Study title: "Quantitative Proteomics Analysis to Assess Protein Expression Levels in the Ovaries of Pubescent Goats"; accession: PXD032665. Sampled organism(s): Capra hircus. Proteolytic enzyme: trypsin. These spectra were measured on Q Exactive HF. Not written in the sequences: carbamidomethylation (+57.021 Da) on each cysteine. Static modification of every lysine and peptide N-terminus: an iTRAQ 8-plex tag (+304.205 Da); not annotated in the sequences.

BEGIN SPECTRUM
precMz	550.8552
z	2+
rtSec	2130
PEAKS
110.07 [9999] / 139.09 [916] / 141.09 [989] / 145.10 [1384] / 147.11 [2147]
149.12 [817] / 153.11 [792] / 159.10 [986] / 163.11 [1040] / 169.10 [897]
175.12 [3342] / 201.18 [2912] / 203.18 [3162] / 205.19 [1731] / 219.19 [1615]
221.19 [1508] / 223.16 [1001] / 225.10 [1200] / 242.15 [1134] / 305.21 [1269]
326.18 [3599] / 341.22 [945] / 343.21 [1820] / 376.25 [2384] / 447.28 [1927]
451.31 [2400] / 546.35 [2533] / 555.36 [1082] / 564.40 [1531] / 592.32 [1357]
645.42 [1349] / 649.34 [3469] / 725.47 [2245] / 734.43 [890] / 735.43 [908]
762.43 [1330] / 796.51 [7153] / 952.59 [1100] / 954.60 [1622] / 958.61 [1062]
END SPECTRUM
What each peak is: y1 +R at 175.12, y3 +PA at 343.21, y5 +VL at 555.36, y7 +AV at 725.47, b1 +A at 376.25, b2 +A at 447.28, b3 +V at 546.35, b4 +V at 645.42, y3-NH3 at 326.18, whole tag at 305.21
Likeliest peptide: AAVVLPAR
Conf.: 0.98
Could also be: n/a
Mods: only the fixed ones
Chemical formula: C43[13C]7H89N14[15N]O12
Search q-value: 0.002
From protein: Protein O-glucosyltransferase 2 (POGLUT2, A0A452FYZ5)
Protein positions: 41-48
Protein's organism: Capra hircus
Precursor neutral mass: 1099.696 Da